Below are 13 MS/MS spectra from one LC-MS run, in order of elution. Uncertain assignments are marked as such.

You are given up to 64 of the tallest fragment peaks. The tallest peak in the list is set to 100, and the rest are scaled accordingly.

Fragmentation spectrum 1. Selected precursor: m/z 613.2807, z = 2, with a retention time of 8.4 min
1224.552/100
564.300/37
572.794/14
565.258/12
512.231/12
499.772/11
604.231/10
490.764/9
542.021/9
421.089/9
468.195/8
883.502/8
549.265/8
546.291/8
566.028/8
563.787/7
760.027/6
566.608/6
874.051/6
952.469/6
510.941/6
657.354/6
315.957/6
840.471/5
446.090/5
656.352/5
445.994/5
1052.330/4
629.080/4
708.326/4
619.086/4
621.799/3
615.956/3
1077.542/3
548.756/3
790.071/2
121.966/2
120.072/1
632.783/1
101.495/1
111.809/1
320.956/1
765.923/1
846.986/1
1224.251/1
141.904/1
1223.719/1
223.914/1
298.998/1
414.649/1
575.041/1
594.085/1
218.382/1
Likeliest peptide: unidentified

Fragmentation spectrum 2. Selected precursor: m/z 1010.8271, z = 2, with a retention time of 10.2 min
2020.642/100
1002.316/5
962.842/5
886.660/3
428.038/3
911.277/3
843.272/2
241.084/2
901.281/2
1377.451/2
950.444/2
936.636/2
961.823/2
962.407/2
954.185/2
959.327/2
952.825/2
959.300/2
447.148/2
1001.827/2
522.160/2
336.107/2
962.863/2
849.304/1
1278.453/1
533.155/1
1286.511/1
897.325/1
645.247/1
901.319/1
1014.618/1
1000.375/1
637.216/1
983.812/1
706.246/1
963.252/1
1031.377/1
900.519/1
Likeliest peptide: no peptide assigned

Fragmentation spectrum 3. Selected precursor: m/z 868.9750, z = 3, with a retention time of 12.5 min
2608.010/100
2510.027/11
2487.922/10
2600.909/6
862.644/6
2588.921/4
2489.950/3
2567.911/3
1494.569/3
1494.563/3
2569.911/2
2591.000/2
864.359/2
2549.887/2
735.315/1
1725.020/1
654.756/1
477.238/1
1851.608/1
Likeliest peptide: no reliable match

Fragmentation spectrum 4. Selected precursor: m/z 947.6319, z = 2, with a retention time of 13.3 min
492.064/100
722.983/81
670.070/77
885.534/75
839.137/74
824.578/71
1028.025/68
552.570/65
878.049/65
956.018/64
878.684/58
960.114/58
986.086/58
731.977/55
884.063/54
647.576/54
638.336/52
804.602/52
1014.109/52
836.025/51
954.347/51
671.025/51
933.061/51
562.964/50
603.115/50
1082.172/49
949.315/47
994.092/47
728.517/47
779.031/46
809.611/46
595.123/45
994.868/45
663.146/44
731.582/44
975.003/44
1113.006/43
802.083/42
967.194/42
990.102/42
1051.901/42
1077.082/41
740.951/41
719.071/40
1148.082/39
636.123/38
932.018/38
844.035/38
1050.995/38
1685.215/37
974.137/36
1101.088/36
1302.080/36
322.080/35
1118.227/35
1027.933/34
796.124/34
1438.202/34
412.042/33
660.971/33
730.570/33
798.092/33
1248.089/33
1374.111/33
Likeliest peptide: unknown

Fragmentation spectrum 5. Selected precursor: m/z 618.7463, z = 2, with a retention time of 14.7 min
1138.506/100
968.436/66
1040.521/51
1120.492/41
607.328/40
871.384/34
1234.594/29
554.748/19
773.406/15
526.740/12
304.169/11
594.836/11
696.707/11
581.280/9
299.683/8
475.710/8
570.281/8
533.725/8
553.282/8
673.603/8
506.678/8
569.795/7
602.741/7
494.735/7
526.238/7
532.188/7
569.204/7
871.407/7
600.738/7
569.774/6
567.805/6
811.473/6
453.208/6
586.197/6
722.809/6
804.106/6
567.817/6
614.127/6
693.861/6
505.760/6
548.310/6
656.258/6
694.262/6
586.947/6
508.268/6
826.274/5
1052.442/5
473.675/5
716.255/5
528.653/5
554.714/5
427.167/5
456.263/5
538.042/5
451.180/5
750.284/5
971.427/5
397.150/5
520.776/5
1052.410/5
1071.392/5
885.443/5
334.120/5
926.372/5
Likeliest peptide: unknown

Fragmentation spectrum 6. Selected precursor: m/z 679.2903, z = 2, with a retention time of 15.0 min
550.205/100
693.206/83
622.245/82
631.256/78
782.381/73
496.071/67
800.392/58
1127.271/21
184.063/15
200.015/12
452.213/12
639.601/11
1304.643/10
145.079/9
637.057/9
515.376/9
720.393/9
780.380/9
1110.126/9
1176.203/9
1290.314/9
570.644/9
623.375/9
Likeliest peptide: no reliable match

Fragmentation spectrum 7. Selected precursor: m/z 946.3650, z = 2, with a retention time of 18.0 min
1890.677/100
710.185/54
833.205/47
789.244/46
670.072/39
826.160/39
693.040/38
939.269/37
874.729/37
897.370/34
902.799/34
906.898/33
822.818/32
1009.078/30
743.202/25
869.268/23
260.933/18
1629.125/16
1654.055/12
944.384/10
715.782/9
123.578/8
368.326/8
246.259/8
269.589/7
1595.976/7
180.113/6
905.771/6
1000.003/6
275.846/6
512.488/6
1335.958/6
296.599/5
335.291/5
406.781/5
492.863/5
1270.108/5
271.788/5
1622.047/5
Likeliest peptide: no confident match

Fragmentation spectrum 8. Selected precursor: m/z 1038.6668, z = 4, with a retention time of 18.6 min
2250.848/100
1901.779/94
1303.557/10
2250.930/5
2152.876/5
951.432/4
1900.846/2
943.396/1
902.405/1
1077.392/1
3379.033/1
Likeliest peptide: none found

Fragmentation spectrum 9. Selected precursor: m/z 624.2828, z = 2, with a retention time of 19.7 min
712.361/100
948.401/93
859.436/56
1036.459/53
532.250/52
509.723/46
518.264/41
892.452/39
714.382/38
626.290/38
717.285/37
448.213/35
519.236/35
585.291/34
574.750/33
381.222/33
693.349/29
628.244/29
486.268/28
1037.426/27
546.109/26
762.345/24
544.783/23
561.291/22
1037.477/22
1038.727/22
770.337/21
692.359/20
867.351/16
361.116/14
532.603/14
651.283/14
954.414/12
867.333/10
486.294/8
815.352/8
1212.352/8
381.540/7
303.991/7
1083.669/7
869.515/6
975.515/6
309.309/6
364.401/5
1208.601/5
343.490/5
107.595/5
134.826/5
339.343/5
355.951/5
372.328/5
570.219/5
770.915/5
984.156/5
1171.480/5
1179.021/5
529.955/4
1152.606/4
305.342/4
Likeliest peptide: GEIDAHEDSFK
P(correct): 0.35
Other contenders: none
Assigned peaks: 762.345 y6 | 948.401 y8 | 867.351 b8 | 815.352 y7-H2O

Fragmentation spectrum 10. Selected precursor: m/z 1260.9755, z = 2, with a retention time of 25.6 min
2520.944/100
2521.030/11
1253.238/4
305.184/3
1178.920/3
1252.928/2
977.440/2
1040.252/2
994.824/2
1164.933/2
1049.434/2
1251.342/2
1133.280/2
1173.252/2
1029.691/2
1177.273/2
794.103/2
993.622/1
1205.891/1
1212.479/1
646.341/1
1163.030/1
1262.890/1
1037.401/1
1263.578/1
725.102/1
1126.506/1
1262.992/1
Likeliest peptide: no peptide assigned

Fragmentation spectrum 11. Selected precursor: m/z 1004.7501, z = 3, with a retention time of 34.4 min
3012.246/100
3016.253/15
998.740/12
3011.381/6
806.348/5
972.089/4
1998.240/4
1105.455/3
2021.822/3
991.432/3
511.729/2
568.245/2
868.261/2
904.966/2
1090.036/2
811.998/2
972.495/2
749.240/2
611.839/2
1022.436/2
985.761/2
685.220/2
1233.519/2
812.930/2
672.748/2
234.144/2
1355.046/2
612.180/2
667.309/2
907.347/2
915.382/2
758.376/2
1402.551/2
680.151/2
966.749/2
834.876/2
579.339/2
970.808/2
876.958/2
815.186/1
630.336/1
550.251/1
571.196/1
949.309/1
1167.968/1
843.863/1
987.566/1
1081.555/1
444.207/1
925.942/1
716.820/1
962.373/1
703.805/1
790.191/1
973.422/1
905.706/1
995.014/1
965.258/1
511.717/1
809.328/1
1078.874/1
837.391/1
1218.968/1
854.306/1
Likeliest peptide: unidentified

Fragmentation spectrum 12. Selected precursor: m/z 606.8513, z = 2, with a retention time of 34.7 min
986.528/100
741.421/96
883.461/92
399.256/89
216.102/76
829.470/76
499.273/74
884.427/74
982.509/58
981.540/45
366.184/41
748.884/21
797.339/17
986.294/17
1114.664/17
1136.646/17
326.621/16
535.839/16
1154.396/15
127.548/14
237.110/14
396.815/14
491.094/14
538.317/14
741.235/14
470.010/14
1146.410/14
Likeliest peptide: LLSASPVDAAIR
P(correct): 0.55
Other contenders: none
Assigned peaks: 741.421 y7 | 986.528 y10

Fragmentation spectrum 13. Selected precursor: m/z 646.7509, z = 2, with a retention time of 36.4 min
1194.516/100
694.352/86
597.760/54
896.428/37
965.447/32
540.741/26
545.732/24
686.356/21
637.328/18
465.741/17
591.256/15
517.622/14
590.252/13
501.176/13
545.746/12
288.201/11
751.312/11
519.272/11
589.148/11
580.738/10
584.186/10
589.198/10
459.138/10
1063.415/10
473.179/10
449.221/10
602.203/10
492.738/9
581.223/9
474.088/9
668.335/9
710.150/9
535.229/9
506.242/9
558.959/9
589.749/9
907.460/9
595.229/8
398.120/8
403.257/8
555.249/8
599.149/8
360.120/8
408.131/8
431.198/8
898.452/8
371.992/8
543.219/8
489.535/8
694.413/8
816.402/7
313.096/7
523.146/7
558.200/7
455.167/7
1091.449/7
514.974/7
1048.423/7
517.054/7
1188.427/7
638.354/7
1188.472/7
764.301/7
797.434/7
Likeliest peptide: none found

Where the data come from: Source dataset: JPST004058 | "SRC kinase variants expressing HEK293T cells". Organism of origin: Homo sapiens. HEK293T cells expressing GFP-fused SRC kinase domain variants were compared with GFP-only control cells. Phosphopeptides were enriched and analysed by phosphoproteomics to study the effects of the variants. The sample: strain: HEK293T; material: cell lysate; extract: TiO2 phosphopeptide enrichment. The proteins underwent trypsin digestion.